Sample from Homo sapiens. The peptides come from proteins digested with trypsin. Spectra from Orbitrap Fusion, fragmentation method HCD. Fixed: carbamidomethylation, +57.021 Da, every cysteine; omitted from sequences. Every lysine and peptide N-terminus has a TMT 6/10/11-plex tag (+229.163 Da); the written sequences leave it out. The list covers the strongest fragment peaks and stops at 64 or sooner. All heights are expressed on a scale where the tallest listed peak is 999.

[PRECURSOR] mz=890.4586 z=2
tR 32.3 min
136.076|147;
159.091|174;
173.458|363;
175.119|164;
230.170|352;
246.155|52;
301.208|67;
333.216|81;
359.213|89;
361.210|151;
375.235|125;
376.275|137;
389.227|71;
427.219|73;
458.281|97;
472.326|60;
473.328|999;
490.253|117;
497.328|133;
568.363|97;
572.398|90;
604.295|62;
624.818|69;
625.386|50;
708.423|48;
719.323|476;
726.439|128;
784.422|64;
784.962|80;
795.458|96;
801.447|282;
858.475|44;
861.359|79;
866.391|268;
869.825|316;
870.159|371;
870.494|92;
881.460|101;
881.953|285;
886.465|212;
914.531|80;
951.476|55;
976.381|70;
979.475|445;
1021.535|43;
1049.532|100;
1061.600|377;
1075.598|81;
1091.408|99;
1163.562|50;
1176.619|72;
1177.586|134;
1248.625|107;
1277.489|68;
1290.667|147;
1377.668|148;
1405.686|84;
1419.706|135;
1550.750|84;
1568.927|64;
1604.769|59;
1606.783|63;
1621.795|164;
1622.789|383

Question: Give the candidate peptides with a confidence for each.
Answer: MENDFLPSLELSR
Estimated probability: 99%
Alternative assignments: none

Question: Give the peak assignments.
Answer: 175.12 (y1), 230.17 (cleaved tag), 333.22 (a1), 361.21 (b1), 375.24 (y3), 427.22 (PSLE internal), 490.25 (b2), 604.30 (b3), 719.32 (b4), 784.42 (y7-NH3), 801.45 (y7), 866.39 (b5), 881.46 (p-H2O++), 881.95 (p-NH3++), 914.53 (y8), 951.48 (a6), 979.48 (b6), 1061.60 (y9), 1163.56 (b8), 1176.62 (y10), 1290.67 (y11), 1405.69 (b10), 1419.71 (y12)

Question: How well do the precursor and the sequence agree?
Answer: Calculation gives m/z 890.4611, hence an error of -2.8 ppm.

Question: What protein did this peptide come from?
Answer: Inositol polyphosphate 5-phosphatase OCRL (OCRL, Q01968), residues 557 to 569.

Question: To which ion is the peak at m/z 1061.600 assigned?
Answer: m/z 1061.600 corresponds to y9, i.e. the last 9 residues (FLPSLELSR), charge 1+.